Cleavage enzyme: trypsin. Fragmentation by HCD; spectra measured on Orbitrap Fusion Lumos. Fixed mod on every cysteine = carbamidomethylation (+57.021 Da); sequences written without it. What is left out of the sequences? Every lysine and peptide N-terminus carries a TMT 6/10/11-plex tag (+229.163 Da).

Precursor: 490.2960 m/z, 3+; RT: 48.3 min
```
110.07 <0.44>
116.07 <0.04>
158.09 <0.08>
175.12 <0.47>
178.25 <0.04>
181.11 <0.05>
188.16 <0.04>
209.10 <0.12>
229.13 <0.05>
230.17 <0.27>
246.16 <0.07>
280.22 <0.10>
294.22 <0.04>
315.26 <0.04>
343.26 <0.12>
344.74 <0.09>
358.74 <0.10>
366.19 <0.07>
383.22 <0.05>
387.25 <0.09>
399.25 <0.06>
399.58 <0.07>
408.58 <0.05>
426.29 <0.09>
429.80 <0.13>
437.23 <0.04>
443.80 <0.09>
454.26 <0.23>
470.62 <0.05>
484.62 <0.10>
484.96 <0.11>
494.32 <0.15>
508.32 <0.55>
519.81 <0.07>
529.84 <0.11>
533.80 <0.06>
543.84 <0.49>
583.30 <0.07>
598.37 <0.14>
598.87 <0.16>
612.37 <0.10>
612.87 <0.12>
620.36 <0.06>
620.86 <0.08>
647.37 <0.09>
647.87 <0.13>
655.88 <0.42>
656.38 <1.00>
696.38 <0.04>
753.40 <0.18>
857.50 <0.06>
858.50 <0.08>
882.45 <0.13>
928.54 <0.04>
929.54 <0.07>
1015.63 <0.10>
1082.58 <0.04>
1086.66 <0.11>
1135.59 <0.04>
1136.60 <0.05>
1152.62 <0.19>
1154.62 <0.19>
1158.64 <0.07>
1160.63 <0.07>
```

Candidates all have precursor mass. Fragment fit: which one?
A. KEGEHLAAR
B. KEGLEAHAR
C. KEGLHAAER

Option B. Series b and y, matched ions: 10 for A, 17 for B and 10 for C.

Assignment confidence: very strong
Peak assignments:
508.32	b5^2
543.84	b6^2
175.12	y1
110.07	immonium H
230.17	whole tag
454.26	y4
753.40	y7
882.45	y8
209.10	internal AH
612.87	b7^2+i
1086.66	b6
484.96	precursor-NH3^3+i
1015.63	b5
484.62	precursor-NH3^3
612.37	b7^2
358.74	b2^2
443.80	b4^2
387.25	b3^2
158.09	y1-NH3
583.30	y5
246.16	y2
366.19	y3-NH3
383.22	y3
181.11	internal AH-CO
229.13	y2-NH3
294.22	b1^2
696.38	y6
437.23	y4-NH3